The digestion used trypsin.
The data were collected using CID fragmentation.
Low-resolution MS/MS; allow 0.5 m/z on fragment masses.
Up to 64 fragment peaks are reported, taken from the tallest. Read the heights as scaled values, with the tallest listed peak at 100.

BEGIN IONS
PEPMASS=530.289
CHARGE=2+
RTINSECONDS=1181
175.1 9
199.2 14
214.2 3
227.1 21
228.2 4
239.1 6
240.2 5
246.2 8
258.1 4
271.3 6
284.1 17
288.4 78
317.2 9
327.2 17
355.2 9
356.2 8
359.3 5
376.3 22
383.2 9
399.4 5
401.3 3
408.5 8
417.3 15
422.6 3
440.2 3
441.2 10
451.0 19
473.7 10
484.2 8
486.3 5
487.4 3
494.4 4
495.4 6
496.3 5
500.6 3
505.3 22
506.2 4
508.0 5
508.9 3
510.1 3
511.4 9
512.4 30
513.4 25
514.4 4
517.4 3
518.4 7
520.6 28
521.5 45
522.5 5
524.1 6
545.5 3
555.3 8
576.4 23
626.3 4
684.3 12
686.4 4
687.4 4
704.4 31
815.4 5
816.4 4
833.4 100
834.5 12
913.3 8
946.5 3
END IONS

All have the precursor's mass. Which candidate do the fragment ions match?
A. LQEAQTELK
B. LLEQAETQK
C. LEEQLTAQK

Answer: B

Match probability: 0.99
Ion assignments:
199.2 → a2
227.1 → b2
258.1 → y2-NH3
356.2 → b3
376.3 → y3
417.3 → y7++
473.7 → y8++
484.2 → b4
505.3 → y4
506.2 → y4 M+1
521.5 → p-H2O++
555.3 → b5
576.4 → y5
684.3 → b6
686.4 → y6-H2O
704.4 → y6
815.4 → y7-H2O
833.4 → y7
834.5 → y7 M+1
946.5 → y8